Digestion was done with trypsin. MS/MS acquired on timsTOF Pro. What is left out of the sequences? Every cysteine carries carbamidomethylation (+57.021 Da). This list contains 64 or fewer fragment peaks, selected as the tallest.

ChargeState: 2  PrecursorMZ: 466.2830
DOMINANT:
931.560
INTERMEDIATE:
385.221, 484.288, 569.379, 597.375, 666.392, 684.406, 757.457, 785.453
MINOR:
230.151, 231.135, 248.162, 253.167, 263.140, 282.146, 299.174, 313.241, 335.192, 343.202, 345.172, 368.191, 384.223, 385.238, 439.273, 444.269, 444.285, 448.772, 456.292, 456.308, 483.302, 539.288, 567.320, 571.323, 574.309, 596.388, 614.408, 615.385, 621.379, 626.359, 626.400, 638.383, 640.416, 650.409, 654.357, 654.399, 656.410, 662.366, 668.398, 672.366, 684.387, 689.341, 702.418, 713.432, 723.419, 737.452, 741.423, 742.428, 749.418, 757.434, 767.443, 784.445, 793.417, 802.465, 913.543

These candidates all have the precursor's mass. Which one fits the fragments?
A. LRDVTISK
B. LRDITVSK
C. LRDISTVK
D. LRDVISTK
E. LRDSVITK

Best fit: D
b and y ion matches: 4 for A, 3 for B, 3 for C, 8 for D and 6 for E.

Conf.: very high
Peak annotations: y2 248.162, y3 335.192, y6 662.366, b3 385.221, b4 484.288, b5 597.375, b6 684.406, b7 785.453, y2-H2O 230.151, y2-NH3 231.135, b2-NH3 253.167, b3-NH3 368.191, b6-H2O 666.392, b7-H2O 767.443, b7-H2O 2+ 384.223, a4 456.292, a5 569.379, a6 656.410, a7 757.457, p 931.560